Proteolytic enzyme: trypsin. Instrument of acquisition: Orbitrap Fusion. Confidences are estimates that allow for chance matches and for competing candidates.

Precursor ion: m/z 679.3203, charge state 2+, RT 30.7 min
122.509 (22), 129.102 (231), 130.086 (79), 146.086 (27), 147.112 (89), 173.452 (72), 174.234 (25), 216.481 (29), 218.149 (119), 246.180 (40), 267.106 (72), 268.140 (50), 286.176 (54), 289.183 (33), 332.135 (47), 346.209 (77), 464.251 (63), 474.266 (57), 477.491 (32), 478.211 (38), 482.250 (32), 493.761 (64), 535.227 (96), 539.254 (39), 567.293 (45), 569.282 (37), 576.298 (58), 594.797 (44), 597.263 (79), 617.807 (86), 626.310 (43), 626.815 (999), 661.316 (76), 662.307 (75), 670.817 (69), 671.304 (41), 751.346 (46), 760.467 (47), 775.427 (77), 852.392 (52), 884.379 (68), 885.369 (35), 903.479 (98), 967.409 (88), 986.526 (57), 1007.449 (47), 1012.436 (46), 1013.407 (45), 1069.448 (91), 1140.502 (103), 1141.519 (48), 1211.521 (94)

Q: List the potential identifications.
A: (pyro)-QREAEASEQGAAK, probability 99%

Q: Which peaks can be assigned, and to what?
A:
129.10: y1-H2O
218.15: y2
1140.50: b11
535.23: b10++
1211.52: b12
1069.45: b10
147.11: y1
597.26: b5
130.09: y1-NH3
346.21: y4
670.82: precursor-NH3++
884.38: b8
474.27: y5
268.14: b2
1012.44: b9
289.18: y3

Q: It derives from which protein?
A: tRNA (Adenosine(37)-N6)-threonylcarbamoyltransferase complex dimerization subunit type 1 TsaB (tsaB, A0A3E2V467, Enterocloster citroniae), residues 232 to 244.

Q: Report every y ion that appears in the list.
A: y1, y2, y3, y4 and y5.

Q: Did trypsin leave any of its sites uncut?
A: The number of missed sites is 1: after R2.

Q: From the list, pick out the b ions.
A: b2, b5, b8, b9, b10, b11 and b12.